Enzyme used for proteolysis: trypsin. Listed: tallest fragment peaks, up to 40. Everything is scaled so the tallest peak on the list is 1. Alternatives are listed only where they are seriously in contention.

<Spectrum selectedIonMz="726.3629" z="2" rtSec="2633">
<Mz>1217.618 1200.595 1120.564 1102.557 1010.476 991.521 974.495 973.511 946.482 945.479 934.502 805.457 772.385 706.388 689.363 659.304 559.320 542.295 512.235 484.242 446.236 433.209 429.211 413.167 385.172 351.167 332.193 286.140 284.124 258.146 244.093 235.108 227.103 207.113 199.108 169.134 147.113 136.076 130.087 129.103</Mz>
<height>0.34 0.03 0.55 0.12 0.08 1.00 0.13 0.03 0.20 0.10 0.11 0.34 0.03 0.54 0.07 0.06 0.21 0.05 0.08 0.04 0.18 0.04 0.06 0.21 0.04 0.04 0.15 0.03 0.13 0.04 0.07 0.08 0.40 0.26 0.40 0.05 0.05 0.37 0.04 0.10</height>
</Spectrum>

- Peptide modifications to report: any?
  The answer is no.

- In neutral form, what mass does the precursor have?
  In daltons, 1450.711, from (m/z − 1.00728) × 2.

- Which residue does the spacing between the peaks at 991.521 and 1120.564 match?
  Between the peaks lies a gap of 129.043, matching glutamate (E), for which the residue mass is 129.043.

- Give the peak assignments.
  147.113 y1, 332.193 y3, 446.236 y4, 559.320 y5, 706.388 y6, 805.457 y7, 934.502 y8, 991.521 y9, 1120.564 y10, 1217.618 y11, 235.108 b2, 129.103 y1-H2O, 130.087 y1-NH3, 258.146 y2-NH3, 429.211 y4-NH3, 542.295 y5-NH3, 689.363 y6-NH3, 973.511 y9-H2O, 974.495 y9-NH3, 1102.557 y10-H2O, 1200.595 y11-NH3, 207.113 a2, 199.108 int(PE-CO), 227.103 int(PE), 284.124 int(PEG), 286.140 int(GEV), 413.167 int(PEGE), 433.209 int(GEVF), 512.235 int(PEGEV), 659.304 int(PEGEVF), 136.076 immonium Y

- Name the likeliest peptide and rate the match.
  - YAPEGEVFLNGQK (prob. 99%)

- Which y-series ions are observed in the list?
  y1, y3, y4, y5, y6, y7, y8, y9, y10 and y11.

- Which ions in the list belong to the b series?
  b2.